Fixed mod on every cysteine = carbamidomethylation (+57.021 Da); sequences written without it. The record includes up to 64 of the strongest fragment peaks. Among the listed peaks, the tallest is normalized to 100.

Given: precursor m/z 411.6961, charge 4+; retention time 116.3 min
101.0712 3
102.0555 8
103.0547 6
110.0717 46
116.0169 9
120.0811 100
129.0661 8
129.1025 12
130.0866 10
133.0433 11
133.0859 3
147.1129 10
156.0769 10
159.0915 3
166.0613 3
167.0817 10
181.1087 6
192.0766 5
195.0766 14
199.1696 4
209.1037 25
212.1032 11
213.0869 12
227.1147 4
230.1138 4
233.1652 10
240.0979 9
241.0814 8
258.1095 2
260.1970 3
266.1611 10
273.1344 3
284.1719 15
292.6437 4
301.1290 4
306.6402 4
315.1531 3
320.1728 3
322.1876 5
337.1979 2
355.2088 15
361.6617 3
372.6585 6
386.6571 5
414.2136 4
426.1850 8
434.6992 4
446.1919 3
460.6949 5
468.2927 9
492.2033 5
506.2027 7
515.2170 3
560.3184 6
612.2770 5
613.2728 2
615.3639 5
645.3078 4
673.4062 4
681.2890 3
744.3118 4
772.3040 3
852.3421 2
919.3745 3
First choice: QEPDRNECFLAHK
Estimated confidence: 99%
Modified residues: only the fixed ones
Formula: C69H106N22O23S
Calculated monoisotopic mass: 1642.7522 Da
Matched intensity: 66%
Bond coverage: 7 of 12
Protein's organism: Canis lupus
Precursor neutral mass: 1642.755 Da
Order not fixed by the main ion series: Q1-E2, D4-C8
Peak labels:
  101.07 a1+
  102.06 imm. E
  110.07 imm. H
  120.08 imm. F
  129.10 y1-H2O+
  130.09 y1-NH3+
  133.04 imm. C(cam)
  147.11 y1+
  181.11 internal AH-CO
  209.10 internal AH
  213.09 internal PD
  230.11 a2+
  240.10 b2-H2O+
  241.08 b2-NH3+
  258.11 b2+
  266.16 y2-H2O+
  284.17 y2+
  322.19 internal LAH
  337.20 y3-H2O+
  355.21 y3+
  361.66 b6-H2O++
  426.19 b7-H2O++
  468.29 y4+
  506.20 b8-H2O++
  612.28 internal PDRNE
  615.36 y5+
  645.31 y10++
  772.30 internal PDRNEC
  852.34 b7-NH3+

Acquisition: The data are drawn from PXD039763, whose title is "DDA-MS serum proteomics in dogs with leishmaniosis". The origin of the sample is Canis lupus familiaris. Conditions of this sample: material: serum; extract: SCX elution 100 mM NH4HCO3. The sample was digested using trypsin. The mass spectrometer was Q Exactive.